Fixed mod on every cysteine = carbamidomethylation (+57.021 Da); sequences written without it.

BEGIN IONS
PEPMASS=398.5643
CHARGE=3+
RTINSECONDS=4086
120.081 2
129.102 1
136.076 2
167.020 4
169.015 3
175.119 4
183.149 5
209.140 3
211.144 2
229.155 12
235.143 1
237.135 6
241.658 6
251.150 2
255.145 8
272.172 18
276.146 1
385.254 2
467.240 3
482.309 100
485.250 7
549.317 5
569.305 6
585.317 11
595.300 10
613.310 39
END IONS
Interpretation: HVTFAGVPIPR [99%]
Calculated mass: 1192.6717 Da | Precursor mass error: -0.5 ppm | Bonds covered: 7 of 10 | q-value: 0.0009 | Taxon: Homo sapiens | Precursor neutral mass: 1192.671 Da | Cleavage: one end was not made by the enzyme | Order taken from the database: H1-V2, T3-F4, A5-G6
Fragment assignments:
175.119: y1 +R
272.172: y2 +P
385.254: y3 +I
482.309: y4 +P
241.658: y4++
237.135: b2 +HV
485.250: b4 +TF
613.310: b6 +AG
255.145: y2-NH3
467.240: b4-H2O
595.300: b6-H2O
209.140: a2
585.317: a6
183.149: int PI-CO
211.144: int PI
120.081: Imm-F

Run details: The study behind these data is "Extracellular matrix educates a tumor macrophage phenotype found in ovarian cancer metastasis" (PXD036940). The sample was obtained from Homo sapiens. Sample conditions: clinical group: ovarian cancer metastasis; extract: ECM enrichment, urea solubilization, trypsin digest. The proteins had been digested by trypsin. These spectra were measured on Q Exactive.